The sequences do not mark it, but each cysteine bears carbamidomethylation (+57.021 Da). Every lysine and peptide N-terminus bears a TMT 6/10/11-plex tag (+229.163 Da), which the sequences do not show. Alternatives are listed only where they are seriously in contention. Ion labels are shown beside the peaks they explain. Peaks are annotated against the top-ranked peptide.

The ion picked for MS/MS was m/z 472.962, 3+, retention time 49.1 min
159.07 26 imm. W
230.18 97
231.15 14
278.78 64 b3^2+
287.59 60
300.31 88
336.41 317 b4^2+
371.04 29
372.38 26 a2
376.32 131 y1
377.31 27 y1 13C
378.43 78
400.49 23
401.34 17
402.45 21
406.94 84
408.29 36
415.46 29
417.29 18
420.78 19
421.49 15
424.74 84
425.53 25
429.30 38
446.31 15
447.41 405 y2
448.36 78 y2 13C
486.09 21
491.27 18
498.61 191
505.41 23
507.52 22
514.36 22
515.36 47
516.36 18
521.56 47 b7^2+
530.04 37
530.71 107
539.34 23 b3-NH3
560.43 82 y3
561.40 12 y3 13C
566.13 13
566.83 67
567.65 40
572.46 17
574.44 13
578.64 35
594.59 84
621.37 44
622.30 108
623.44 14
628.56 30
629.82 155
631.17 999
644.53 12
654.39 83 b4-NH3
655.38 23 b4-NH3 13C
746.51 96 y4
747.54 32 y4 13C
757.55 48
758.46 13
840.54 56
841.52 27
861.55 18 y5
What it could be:
1. GIRDWIAK (99%)
Mods: only the fixed ones | Bond coverage: 5 of 7 | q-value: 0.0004 | Protein match: Triosephosphate isomerase (PCAL00307_LOCUS16096, A0A6S8WJ51) | Position in protein: 219-226 | Protein's organism: Pelagomonas calceolata | Order not fixed by the main ion series: G1-R3

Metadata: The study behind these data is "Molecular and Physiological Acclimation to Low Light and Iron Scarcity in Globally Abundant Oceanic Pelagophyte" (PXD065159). Derived from Pelagomonas calceolata. Cell pellets lysed, proteins reduced, alkylated, trypsin digested, C18 desalted, TMT10plex labelled with pooled reference channels, five sets fractionated by high-pH C18 and analysed on an LTQ Orbitrap Velos. Recorded for this sample: strain: CCMP1756; material: cells; medium: Aquil synthetic seawater; mixed conditions: iron replete, deplete and resupply at high and low light, day and night, plus pooled reference; fraction: 9. Proteins were cut into peptides with trypsin. MS/MS on LTQ Orbitrap Velos, fragmentation by CID. Fragment tolerance: 0.5 m/z.